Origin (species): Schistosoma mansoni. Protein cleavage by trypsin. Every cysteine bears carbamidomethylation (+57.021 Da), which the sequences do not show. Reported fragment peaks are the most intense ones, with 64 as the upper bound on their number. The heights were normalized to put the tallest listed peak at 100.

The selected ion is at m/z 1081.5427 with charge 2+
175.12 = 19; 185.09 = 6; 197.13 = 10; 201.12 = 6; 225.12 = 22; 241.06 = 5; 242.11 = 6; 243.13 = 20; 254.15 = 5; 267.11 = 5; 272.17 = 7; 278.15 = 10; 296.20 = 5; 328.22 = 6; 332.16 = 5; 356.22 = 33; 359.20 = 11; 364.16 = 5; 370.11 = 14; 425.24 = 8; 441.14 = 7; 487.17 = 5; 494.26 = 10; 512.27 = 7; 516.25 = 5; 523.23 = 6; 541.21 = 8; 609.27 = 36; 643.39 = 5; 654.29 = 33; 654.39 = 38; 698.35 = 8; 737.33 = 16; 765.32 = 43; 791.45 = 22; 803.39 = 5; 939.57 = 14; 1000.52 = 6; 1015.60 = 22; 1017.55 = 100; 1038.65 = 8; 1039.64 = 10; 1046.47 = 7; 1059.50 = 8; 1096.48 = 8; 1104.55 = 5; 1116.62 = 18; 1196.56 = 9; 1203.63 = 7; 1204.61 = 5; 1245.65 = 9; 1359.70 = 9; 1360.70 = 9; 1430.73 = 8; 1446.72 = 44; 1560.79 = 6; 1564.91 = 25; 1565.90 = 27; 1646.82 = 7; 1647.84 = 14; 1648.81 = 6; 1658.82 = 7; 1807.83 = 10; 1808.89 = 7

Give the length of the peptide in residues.
Its length is 19 residues.

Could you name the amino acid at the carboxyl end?
R (arginine).

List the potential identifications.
{"[Acetyl]-SLLCSLSNEVPEHPVVSPR": "fairly high, 90%"}

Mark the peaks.
y9 = 1017.55, y13 = 1446.72, y6 = 654.39, b3 = 356.22, y7 = 791.45, b2-18 = 225.12, b2 = 243.13, y1 = 175.12, y10 = 1116.62, y3 = 359.20, VP internal = 197.13, y11 = 1245.65, y12 = 1359.70, b6-18 = 698.35, y15 = 1646.82, b9 = 1046.47, y2 = 272.17, SL internal = 201.12, SP internal = 185.09, a3 = 328.22, y9-17 = 1000.52, b4 = 516.25, b7 = 803.39, EH internal = 267.11, PEH internal = 364.16, PVV internal = 296.20

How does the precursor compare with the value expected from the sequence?
Since the calculated m/z is 1081.5492, the error works out to -6.0 ppm.

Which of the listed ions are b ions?
b2, b3, b4, b7 and b9.

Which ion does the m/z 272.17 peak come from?
The ion observed at m/z 272.17 is y2. It represents the last 2 residues (PR), charge 1+.

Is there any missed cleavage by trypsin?
Count: 0.